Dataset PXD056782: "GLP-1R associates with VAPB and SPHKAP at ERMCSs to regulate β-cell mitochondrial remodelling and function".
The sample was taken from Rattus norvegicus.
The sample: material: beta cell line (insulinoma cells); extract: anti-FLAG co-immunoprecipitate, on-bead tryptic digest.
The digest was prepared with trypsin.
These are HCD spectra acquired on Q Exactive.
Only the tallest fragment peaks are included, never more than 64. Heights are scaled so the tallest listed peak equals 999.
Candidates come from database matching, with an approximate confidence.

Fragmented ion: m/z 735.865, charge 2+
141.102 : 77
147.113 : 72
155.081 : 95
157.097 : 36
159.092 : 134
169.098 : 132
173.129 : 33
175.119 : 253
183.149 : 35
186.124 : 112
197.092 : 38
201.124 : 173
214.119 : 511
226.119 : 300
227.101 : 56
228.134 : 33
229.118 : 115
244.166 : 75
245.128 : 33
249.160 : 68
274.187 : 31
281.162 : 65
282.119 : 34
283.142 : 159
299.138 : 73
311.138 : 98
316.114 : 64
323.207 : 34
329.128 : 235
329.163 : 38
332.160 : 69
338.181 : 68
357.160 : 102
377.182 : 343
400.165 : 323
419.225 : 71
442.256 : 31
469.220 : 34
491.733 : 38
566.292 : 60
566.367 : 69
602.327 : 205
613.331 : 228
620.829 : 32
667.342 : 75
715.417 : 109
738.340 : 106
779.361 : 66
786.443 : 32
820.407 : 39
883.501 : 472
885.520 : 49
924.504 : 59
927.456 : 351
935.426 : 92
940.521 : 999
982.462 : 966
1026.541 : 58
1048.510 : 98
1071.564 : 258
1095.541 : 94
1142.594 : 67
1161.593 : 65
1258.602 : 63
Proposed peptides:
- (+43.01)-MGPAMGPALGAGIER: highly likely, 85%
- anything else: less likely, 15%
Chemical formula: C61H103N19O19S2; Matched intensity: 38%; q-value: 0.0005; Protein match: Heterogeneous nuclear ribonucleoprotein M (Hnrnpm, Q62826); Protein positions: 552-566; Residues the ladder does not order: M1-P3, G10-E14
Peaks accounted for:
175.119 y1
226.119 internal-GPA
329.128 b3
357.160 internal-GPAM
400.165 b4
442.256 y9^2
602.327 y6
715.417 y7
786.443 y8
883.501 y9
940.521 y10
1071.564 y11
1142.594 y12